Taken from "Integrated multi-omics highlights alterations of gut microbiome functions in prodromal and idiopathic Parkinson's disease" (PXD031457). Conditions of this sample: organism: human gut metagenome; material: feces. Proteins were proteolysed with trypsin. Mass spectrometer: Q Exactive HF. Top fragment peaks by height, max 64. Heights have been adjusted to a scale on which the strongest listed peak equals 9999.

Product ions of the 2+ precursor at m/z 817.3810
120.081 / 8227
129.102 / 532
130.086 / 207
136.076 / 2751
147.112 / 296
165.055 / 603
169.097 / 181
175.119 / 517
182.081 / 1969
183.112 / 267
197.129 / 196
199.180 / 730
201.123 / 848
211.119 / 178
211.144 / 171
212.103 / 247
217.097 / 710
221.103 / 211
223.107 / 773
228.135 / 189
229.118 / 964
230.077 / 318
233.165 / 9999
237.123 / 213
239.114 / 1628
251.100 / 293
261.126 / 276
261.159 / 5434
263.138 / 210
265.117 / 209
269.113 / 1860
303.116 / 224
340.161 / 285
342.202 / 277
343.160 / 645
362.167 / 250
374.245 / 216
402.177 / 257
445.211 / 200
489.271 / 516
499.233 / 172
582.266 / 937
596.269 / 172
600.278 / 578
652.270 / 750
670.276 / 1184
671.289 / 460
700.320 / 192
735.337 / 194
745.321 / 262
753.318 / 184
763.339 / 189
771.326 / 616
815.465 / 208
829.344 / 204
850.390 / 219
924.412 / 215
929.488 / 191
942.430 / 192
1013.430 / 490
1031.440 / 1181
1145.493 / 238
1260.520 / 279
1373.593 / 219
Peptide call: FLLDNPYTHTYSY (0.99)
Modifications: none | Formula: C78H104N16O23 | Mass error: +0.9 ppm | Backbone bonds with an ion: 8 of 12 | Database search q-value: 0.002 | Termini: one end was not made by the enzyme | Order taken from the database: F1-L2, P6-Y7, H9-Y11
Peaks accounted for: immonium F = 120.081, immonium Y = 136.076, y1 = 182.081, int(LD-CO) = 201.123, int(TH-CO) = 211.119, int(NP) = 212.103, int(TH-H2O) = 221.103, int(LD) = 229.118, int(DN) = 230.077, a2 = 233.165, int(YT-CO) = 237.123, int(TH) = 239.114, y2-H2O = 251.100, int(PY) = 261.126, b2 = 261.159, int(YT) = 265.117, y2 = 269.113, int(THT) = 340.161, int(LLD) = 342.202, int(LDN) = 343.160, int(PYT) = 362.167, b3 = 374.245, int(YTH) = 402.177, b4 = 489.271, int(PYTH) = 499.233, int(PYTHT) = 600.278, y5-H2O = 652.270, y5 = 670.276, y5 isotope = 671.289, y12-NH3 2+ = 735.337, y6-H2O = 753.318, int(PYTHTY) = 763.339, y6 = 771.326, y8-H2O = 1013.430, y8 = 1031.440, y9 = 1145.493, y10 = 1260.520, y11 = 1373.593